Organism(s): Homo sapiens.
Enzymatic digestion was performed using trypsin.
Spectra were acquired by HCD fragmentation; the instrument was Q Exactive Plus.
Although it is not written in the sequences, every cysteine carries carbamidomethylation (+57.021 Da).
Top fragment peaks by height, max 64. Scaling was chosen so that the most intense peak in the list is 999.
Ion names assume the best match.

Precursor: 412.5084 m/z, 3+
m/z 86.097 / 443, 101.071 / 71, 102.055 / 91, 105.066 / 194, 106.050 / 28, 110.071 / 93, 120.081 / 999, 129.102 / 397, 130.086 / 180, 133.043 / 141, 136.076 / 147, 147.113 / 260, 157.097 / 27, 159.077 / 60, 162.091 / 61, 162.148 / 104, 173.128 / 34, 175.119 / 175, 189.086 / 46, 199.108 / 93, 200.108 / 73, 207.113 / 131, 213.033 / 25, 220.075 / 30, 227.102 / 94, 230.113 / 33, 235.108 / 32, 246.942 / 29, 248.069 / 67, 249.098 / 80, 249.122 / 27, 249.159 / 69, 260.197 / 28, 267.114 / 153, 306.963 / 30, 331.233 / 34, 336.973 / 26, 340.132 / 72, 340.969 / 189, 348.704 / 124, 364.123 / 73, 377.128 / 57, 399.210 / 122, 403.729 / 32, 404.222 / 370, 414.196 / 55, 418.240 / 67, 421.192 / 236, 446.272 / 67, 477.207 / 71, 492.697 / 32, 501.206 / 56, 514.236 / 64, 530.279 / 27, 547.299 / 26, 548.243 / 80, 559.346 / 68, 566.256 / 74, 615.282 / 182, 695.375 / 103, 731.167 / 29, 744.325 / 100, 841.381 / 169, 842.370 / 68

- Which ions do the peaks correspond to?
  175.12 y1 +R, 399.21 y3 +SH, 200.11 y3^2+, 514.24 y4 +D, 615.28 y5 +T, 744.33 y6 +E, 841.38 y7 +P, 421.19 y7^2+, 501.21 y8^2+ +C, 235.11 b2 +FS, 492.70 y8-NH3^2+, 377.13 b3-H2O, 207.11 a2, 102.06 E immonium, 110.07 H immonium, 120.08 F immonium, 133.04 C(cam) immonium

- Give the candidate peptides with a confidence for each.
    FSCPETDSHR (99%)

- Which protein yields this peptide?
  Carnitine O-palmitoyltransferase 1, liver isoform (CPT1A, P50416), residues 740 to 749.

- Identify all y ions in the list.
  y1, y3, y4, y5, y6, y7 and y8.

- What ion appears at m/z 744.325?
  Peak at m/z 744.325, assigned y6: the last 6 residues (ETDSHR), charge 1+.